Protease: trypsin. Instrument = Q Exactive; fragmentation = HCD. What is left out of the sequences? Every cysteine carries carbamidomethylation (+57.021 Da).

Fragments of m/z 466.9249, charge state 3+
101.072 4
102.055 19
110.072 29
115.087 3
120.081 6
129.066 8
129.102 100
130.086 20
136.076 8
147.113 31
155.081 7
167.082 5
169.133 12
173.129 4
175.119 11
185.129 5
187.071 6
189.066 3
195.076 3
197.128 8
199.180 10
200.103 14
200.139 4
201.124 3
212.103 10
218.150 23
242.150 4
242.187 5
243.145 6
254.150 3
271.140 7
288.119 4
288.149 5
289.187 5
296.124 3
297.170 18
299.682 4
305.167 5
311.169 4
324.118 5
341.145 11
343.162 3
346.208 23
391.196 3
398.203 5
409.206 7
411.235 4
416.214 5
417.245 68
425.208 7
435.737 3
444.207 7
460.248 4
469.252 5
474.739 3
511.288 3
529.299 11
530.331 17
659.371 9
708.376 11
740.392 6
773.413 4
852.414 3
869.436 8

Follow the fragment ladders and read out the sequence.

Given a precursor m/z of 466.9249 and a charge of 3+, the neutral mass equals 1397.753 Da.

y series from the C-terminal end, starting value H2O + H+ (19.018):
y1 147.113: +128.095 = K
y2 218.150: +71.037 = A
y3 289.187: +71.037 = A
y4 346.208: +57.021 = G
y5 417.245: +71.037 = A
y6 530.331: +113.086 = L/I
y7 659.371: +129.040 = E
y8 773.413: +114.042 = N
What remains between the final y ion and the whole peptide (MH+)? 625.35 = a stretch that the mass alone does not identify

b series, N-terminal residue first, counted from a proton (1.007):
b2 242.187: +241.180 = a mass that would fit K + L/I
b 529.299: +287.112 = a mass that would fit T + W
b 740.392: +211.093 = a mass that would fit N + P
b 869.436: +129.044 = E

From b 529.299, y 773.413 and the neutral mass: 97.06 = P

Together the steps give <241.180><287.112>PNELAGAAK, with each open stretch written as its mass. Each L may be isoleucine.

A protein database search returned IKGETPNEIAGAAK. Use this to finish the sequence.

241.180 Da is IK, whose residues add up to 241.179.
287.112 Da is GET, whose residues add up to 287.112.
The peptide's calculated mass is 1397.751 Da.

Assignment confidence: almost certain
Explained peaks: y1 = 147.113; y2 = 218.150; y3 = 289.187; y4 = 346.208; y5 = 417.245; y6 = 530.331; y7 = 659.371; y8 = 773.413; y9++ = 435.737; b2 = 242.187; b5 = 529.299; b7 = 740.392; b8 = 869.436; y1-H2O = 129.102; y1-NH3 = 130.086; y2-H2O = 200.139; y2-NH3 = 201.124; b5-H2O = 511.288; b6-NH3++ = 305.167; b8-NH3 = 852.414; internal-AGA = 200.103; internal-IAG = 242.150; internal-AGAA = 271.140; internal-GET = 288.119; internal-PNE = 341.145; internal-KGET = 416.214; imm E = 102.055